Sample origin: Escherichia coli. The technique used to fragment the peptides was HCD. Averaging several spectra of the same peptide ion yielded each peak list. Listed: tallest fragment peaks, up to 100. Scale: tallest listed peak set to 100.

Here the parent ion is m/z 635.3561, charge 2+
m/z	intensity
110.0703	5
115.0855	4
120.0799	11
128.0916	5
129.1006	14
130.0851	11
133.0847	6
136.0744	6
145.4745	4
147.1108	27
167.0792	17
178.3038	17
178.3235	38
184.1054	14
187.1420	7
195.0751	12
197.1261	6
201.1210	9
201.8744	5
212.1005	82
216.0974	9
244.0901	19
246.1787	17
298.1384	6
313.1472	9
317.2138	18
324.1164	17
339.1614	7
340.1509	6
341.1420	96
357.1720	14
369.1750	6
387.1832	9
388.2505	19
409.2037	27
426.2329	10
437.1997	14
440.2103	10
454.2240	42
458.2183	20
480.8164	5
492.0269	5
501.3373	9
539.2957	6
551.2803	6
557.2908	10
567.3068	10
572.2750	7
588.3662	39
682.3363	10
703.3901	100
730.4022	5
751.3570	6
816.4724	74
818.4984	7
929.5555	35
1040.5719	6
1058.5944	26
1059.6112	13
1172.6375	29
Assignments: 147.11: y1, 246.18: y2, 317.21: y3, 388.25: y4, 501.34: y5, 588.37: y6, 703.39: y7, 816.47: y8, 929.56: y9, 1058.59: y10, 1172.64: y11, 212.10: b2, 341.14: b3, 454.22: b4, 567.31: b5, 682.34: b6, 129.10: y1-H2O, 130.09: y1-NH3, 195.08: b2-NH3, 324.12: b3-NH3, 437.20: b4-NH3, 751.36: b7-H2O, 184.11: a2, 313.15: a3, 426.23: a4, 201.12: int(SL), 216.10: int(NE-CO), 244.09: int(NE), 339.16: int(NEL-H2O), 357.17: int(NEL), 387.18: int(N(deam)SLA), 1059.61: y10 M+1
Proposed peptide: PNELLN(deam)SLAAVK (confidence 99%)
Theoretical neutral mass: 1268.6976 Da | Intensity explained: 76% | Organism: Escherichia coli | Stretches of unproven order: none